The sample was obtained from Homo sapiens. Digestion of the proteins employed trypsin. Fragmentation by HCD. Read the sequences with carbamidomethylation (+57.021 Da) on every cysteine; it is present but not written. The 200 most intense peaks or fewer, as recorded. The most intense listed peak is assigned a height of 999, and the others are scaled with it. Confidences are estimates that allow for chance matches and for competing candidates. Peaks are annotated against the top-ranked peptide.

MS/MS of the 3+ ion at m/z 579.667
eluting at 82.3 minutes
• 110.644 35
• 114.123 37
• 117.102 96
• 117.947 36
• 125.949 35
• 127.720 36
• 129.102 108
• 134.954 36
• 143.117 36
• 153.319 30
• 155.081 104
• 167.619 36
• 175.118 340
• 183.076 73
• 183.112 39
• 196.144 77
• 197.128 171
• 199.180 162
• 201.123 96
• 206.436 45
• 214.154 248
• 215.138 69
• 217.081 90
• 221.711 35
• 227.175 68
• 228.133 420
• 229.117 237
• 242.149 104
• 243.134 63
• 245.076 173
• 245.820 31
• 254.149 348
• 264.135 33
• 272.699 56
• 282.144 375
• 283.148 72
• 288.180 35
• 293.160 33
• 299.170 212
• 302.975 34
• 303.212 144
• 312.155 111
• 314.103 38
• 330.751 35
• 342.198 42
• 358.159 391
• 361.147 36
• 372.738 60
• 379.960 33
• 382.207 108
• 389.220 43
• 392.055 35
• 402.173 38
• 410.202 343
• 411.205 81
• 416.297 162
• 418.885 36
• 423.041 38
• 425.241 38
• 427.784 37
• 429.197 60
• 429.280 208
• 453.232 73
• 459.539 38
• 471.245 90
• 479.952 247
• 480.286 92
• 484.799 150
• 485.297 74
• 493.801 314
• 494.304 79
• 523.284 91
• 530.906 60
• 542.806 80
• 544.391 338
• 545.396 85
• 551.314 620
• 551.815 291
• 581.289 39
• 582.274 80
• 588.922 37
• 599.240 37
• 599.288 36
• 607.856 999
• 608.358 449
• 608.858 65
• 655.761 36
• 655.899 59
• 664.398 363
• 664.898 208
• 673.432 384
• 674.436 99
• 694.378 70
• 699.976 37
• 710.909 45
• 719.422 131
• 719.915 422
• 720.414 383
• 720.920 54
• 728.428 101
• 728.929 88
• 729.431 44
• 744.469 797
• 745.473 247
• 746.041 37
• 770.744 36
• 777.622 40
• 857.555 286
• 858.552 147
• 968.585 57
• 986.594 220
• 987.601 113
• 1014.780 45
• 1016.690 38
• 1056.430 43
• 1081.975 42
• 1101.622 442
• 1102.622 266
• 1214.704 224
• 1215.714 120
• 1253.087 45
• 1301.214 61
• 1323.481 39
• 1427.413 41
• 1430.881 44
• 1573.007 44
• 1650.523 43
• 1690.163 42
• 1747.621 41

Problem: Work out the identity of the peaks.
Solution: 175.118 = y1 | 303.212 = y2 | 416.297 = y3 | 544.391 = y4 | 272.699 = y4^2+ | 673.432 = y5 | 744.469 = y6 | 372.738 = y6^2+ | 857.555 = y7 | 429.280 = y7^2+ | 986.594 = y8 | 493.801 = y8^2+ | 1101.622 = y9 | 551.314 = y9^2+ | 1214.704 = y10 | 607.856 = y10^2+ | 664.398 = y11^2+ | 728.428 = y12^2+ | 183.076 = b2 | 282.144 = b3 | 410.202 = b4 | 523.284 = b5 | 968.585 = y8-H2O | 484.799 = y8-H2O^2+ | 542.806 = y9-NH3^2+ | 719.422 = y12-H2O^2+ | 719.915 = y12-NH3^2+ | 264.135 = b3-H2O | 155.081 = a2 | 254.149 = a3 | 382.207 = a4 | 199.180 = internal IL-CO | 201.123 = internal LD-CO | 214.154 = internal QI-CO | 215.138 = internal EL-CO | 217.081 = internal DE-CO | 227.175 = internal IL | 228.133 = internal VQ | 229.117 = internal LD | 242.149 = internal QI | 243.134 = internal EL | 245.076 = internal DE | 299.170 = internal AVQ | 342.198 = internal ILD | 358.159 = internal LDE | 429.197 = internal DELA | 471.245 = internal ILDE | 283.148 = b3 isotope | 411.205 = b4 isotope | 485.297 = y8-H2O^2+ isotope | 494.304 = y8^2+ isotope | 545.396 = y4 isotope | 551.815 = y9^2+ isotope | 608.358 = y10^2+ isotope | 608.858 = y10^2+ 2nd isotope | 664.898 = y11^2+ isotope | 674.436 = y5 isotope | 720.414 = y12-NH3^2+ isotope | 720.920 = y12-NH3^2+ 2nd isotope | 728.929 = y12^2+ isotope | 729.431 = y12^2+ 2nd isotope | 745.473 = y6 isotope | 858.552 = y7 isotope | 987.601 = y8 isotope | 1102.622 = y9 isotope | 1215.714 = y10 isotope

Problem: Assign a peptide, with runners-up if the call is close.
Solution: [Gln->pyro-Glu]-QAVQILDELAEKLKR (99%)

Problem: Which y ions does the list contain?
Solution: y1, y2, y3, y4, y5, y6, y7, y8, y9, y10, y11 and y12.